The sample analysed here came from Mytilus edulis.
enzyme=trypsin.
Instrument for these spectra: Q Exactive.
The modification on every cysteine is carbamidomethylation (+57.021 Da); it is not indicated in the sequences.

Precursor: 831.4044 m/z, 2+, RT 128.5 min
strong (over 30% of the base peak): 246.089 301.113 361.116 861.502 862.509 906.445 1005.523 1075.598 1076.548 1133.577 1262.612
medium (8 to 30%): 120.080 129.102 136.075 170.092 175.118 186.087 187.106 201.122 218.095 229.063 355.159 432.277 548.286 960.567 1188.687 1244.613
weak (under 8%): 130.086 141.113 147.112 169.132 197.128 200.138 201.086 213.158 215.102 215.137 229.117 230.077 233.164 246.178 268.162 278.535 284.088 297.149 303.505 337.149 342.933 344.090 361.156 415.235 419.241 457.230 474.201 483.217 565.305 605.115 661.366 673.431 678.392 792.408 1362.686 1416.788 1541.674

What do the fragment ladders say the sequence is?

Neutral mass 1660.794 Da (precursor m/z 831.4044, 2+).

In the y series, reading runs from the C-terminus and begins at water plus a proton (19.018):
y1 175.118: +156.100 = R
y3 419.241: +244.123 = perhaps F + P, or L/I + M (order unknown)
y4 548.286: +129.045 = E
y5 661.366: +113.080 = L/I
y6 792.408: +131.042 = M
y7 906.445: +114.037 = N
y8 1005.523: +99.078 = V
y9 1076.548: +71.025 = A
y10 1133.577: +57.029 = G
y11 1262.612: +129.035 = E
Final y -> MH+: 399.19 = unidentified residues

b ions: N-terminus first, starting mass one proton (1.007):
b2 186.087: +185.080 = perhaps A + N, or G + Q (order unknown)
b3 301.113: +115.026 = D

The complement of y 1262.612 lies 99.08 from b 301.113: V

Combined: [185.080]DVEGAVNMLE[244.123]R. These steps give only the mass of each gap. Any L could be I.

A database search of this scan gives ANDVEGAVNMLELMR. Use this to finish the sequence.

AN accounts for the 185.080 gap (calc. 185.080).
LM accounts for the 244.123 gap (calc. 244.125).
Its calculated mass is 1660.791 Da, and the precursor gives 1660.794.

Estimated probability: 0.99
Peak assignments: y1 (175.12) | b2 (186.09) | internal DV-CO (187.11) | internal VE-CO (201.12) | internal DV (215.10) | internal NM-CO (218.10) | internal VE (229.12) | internal ND (230.08) | internal NM (246.09) | b3-NH3 (284.09) | b3 (301.11) | y3 (419.24) | y4 (548.29) | y5 (661.37) | y6 (792.41) | y7 (906.45) | y8 (1005.52) | y9 (1076.55) | y10 (1133.58) | y11-H2O (1244.61) | y11 (1262.61)